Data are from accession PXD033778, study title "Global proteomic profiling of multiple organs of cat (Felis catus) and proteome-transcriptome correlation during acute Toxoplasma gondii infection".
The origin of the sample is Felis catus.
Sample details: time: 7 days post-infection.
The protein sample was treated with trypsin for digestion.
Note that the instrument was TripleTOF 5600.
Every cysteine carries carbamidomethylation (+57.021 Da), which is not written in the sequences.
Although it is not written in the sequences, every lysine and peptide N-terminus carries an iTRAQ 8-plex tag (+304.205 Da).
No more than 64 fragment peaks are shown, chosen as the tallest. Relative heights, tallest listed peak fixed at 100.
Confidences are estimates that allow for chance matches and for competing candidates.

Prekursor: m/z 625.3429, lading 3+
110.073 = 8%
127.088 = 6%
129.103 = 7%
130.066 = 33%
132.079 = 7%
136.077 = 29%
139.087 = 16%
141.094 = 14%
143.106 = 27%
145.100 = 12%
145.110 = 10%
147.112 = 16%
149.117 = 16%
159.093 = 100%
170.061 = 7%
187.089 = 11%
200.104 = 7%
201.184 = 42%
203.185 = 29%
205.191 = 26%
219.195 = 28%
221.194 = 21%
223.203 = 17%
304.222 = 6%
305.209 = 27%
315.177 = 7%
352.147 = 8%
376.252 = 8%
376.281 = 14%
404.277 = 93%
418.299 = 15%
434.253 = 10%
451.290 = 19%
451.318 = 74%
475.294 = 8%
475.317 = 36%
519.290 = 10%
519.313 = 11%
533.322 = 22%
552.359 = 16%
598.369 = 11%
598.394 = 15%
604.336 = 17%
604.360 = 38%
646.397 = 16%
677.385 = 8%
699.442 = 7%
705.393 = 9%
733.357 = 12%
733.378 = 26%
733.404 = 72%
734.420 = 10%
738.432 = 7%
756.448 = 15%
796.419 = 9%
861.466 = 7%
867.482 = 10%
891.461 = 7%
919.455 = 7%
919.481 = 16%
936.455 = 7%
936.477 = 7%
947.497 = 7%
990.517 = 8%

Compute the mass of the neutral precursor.
Mass (neutral) 1873.007 Da, computed as (m/z − 1.00728) × 3.

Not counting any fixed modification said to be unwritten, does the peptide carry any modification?
No, nothing to report.

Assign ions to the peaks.
159.09 -> imm. W | 200.10 -> int AQ | 376.28 -> a1+ | 404.28 -> b1+ | 434.25 -> y5-NH3++ | 451.32 -> y1+ | 475.32 -> b2+ | 598.39 -> y2+ | 604.36 -> b3+ | 699.44 -> y3+ | 733.40 -> b4+ | 756.45 -> y4+ | 867.48 -> y5-NH3+ | 919.48 -> b5+ | 990.52 -> b6+

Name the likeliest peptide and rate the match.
{"VAEEWAQGTFK": "very high, 99%"}

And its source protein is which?
Argininosuccinate lyase (ASL, A0ABI7XXS6), residues 70 to 80.

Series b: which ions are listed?
b1, b2, b3, b4, b5 and b6.